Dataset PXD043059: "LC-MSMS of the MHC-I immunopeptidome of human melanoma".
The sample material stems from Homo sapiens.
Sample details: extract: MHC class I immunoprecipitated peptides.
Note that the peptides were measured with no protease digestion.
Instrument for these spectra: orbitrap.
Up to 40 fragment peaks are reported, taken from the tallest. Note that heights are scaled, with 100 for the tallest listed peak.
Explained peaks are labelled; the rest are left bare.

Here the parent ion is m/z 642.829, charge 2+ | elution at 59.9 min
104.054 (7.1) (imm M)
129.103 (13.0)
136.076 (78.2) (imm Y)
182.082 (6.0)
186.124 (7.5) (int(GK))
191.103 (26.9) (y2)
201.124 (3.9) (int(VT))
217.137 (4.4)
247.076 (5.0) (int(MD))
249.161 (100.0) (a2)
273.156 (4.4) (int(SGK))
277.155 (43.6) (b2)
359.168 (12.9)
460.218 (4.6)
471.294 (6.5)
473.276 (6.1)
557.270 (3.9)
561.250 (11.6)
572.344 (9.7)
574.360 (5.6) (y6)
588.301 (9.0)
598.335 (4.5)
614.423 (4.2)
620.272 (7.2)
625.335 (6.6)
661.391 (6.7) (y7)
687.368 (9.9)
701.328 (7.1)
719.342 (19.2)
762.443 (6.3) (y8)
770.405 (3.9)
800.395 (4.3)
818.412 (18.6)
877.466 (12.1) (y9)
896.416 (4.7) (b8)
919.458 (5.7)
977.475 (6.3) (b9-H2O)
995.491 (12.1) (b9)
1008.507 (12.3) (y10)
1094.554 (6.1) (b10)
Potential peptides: {"YLMDTSGKVVTA": "99%"}
Mods: none; Chemical formula: C56H93N13O19S; Share of listed intensity explained: 66%; From protein: Replication protein A 70 kDa DNA-binding subunit (RPA1, P27694); Measured neutral mass: 1283.643 Da; Order not fixed by the main ion series: Y1-L2, G7-K8, T11-A12